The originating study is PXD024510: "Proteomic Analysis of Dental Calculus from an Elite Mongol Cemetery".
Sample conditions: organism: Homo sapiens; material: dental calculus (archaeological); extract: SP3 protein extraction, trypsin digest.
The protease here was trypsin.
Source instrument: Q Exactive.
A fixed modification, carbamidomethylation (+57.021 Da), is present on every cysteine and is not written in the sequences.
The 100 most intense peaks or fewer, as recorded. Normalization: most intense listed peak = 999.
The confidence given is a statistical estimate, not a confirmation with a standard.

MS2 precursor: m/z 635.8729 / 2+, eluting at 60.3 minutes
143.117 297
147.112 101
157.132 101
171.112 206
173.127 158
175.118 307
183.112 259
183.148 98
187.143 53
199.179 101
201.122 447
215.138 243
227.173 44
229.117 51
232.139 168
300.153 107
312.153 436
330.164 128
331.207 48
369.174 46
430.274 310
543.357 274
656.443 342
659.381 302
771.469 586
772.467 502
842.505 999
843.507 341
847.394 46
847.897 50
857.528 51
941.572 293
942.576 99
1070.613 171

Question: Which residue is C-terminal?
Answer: Arginine, symbol R.

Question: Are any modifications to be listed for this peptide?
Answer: No modifications to list.

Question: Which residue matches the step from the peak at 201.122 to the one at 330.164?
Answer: With a residue mass of 129.043, glutamate (E) matches the gap of 129.042.

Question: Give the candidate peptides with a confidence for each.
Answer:
1. LSEVADLIVVGR | 99%

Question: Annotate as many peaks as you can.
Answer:
mz,ion
842.505,y8
771.469,y7
772.467,y7+i
201.122,b2
312.153,b3-H2O
656.443,y6
843.507,y8+i
430.274,y4
175.118,y1
143.117,internal VA-CO
941.572,y9
543.357,y5
183.112,b2-H2O
171.112,internal VA
1070.613,y10
232.139,y2
173.127,a2
330.164,b3
300.153,internal EVA
199.179,internal LI-CO
942.576,y9+i
229.117,internal EV
331.207,y3
227.173,internal LI

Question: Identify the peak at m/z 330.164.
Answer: m/z 330.164 is b3: the first 3 residues (LSE), charge 1+.